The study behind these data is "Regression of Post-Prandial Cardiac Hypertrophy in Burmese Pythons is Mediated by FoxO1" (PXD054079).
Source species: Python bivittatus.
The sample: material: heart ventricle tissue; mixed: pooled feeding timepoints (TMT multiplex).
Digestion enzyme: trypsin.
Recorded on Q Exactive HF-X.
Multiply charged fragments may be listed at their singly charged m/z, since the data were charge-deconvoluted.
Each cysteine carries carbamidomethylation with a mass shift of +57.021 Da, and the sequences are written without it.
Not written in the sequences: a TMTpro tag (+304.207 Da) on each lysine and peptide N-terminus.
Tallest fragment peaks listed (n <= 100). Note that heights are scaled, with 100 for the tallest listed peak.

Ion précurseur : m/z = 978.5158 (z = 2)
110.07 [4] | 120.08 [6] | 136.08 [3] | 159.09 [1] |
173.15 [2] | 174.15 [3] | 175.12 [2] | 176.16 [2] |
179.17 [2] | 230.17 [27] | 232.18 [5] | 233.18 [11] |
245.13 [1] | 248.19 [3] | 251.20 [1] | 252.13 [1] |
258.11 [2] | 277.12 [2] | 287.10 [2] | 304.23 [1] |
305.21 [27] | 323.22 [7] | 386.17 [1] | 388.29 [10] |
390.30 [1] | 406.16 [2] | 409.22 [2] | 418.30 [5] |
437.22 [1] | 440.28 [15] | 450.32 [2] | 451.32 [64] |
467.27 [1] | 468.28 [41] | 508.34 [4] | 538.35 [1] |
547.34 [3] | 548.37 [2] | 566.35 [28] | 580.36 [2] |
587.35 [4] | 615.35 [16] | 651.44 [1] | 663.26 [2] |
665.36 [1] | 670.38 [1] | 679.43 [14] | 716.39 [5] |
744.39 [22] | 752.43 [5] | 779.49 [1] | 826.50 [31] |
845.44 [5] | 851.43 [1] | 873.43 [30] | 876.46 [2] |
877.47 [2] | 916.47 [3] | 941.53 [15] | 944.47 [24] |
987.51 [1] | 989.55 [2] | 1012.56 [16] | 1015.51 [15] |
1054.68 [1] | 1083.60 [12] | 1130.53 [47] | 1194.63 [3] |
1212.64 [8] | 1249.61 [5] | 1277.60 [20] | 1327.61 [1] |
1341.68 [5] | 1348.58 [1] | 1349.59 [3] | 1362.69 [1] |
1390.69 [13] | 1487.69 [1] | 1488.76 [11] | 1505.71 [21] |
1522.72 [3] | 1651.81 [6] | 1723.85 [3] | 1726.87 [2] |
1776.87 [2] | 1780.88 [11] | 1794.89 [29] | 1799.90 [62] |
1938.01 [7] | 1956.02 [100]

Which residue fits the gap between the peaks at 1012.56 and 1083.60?
Peak-to-peak difference 71.04; matches alanine (A), residue mass 71.04.

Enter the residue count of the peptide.
11 amino acid residues.

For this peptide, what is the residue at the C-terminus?
Lysine, written K.

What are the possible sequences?
YFEEAADFIDK (very high)

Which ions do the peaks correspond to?
  120.08 imm F
  136.08 imm Y
  258.11 int AAD
  277.12 int FE
  305.21 intact tag
  406.16 int FEE
  440.28 a1
  451.32 y1
  468.28 b1
  566.35 y2
  587.35 a2
  615.35 b2
  679.43 y3
  716.39 a3
  744.39 b3
  826.50 y4
  845.44 a4
  873.43 b4
  916.47 a5
  941.53 y5
  944.47 b5
  987.51 a6
  1012.56 y6
  1015.51 b6
  1083.60 y7
  1130.53 b7
  1194.63 y8-H2O
  1212.64 y8
  1249.61 a8
  1277.60 b8
  1341.68 y9
  1362.69 a9
  1390.69 b9
  1487.69 b10-H2O
  1488.76 y10
  1505.71 b10
  1956.02 p

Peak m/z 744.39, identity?
The signal at m/z 744.39 is annotated b3: the first 3 residues (YFE), charge 1+.

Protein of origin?
Dual specificity protein phosphatase (DUSP3, A0A9F2QC40), residues 100 to 110.

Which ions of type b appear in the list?
b1, b2, b3, b4, b5, b6, b7, b8, b9 and b10.

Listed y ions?
y1, y2, y3, y4, y5, y6, y7, y8, y9 and y10.